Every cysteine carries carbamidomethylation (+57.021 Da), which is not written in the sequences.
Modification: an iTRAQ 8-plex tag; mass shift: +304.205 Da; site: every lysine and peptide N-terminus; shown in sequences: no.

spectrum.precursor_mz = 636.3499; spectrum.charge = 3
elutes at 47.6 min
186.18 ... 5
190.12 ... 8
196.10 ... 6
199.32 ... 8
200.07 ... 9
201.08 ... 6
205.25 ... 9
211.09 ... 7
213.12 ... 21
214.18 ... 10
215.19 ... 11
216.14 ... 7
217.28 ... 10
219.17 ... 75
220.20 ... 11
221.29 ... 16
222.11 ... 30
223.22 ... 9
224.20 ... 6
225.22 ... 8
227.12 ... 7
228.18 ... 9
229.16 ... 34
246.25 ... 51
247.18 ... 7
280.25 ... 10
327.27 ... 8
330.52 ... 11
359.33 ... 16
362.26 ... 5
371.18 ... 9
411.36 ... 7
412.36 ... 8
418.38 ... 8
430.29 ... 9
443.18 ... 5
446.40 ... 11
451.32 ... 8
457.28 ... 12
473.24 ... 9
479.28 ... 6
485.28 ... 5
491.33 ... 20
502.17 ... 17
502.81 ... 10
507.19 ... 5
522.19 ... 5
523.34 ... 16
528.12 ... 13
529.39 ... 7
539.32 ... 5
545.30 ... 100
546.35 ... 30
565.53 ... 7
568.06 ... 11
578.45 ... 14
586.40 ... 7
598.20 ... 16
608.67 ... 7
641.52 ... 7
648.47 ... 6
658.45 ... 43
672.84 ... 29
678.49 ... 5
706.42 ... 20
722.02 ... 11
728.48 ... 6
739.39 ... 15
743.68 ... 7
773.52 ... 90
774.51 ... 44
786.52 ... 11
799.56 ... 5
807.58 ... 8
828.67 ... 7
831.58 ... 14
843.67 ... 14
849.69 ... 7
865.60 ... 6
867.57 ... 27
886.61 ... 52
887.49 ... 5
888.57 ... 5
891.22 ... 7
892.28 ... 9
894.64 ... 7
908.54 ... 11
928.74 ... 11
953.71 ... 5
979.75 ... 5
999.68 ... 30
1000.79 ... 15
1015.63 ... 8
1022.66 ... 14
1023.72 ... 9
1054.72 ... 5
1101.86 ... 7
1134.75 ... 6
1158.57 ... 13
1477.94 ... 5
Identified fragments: 246.25 = y2 +AR | 359.33 = y3 +L | 430.29 = y4 +A | 545.30 = y5 +D | 658.45 = y6 +L | 773.52 = y7 +D | 886.61 = y8 +L | 999.68 = y9 +L | 491.33 = b2 +DA | 578.45 = b3 +S | 706.42 = b4 +Q | 807.58 = b5 +T | 908.54 = b6 +T | 1134.75 = b8 +LL | 568.06 = b8^2+ | 1477.94 = b11 +DLD | 739.39 = b11^2+ | 831.58 = b13^2+ +AL | 228.18 = y2-18 | 229.16 = y2-17 | 412.36 = y4-18 | 641.52 = y6-17 | 678.49 = a4 | 546.35 = y5 13C | 774.51 = y7 13C | 887.49 = y8 13C | 1000.79 = y9 13C
What it could be: {"DASQTTLLDLDALAR": "near certain, 99%"}
PTMs: only the fixed ones | Elemental formula: C74[13C]7H139N22[15N]O29 | Calculated monoisotopic mass: 1906.0314 Da | Precursor error: -1.9 ppm | Intensity explained: 47% | Backbone bonds with an ion: 12 of 14 | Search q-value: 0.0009 | Source protein: Ubiquitin carboxyl-terminal hydrolase 34 (Usp34, A0A8I5ZVK3) | Position in protein: 1790-1804 | Precursor neutral mass: 1906.028 Da | Stretches of unproven order: D1-A2, A14-R15

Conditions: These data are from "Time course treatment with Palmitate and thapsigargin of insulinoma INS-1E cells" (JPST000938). Sample from Rattus rattus. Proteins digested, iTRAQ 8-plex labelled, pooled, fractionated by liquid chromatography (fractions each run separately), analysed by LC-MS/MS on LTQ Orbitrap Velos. Recorded for this sample: material: INS-1E insulinoma cells; strain: INS-1E. Digestion was done with trypsin. MS instrument: LTQ Orbitrap Velos | fragmentation: CID. Fragment masses are of low resolution, good to about 0.5 m/z.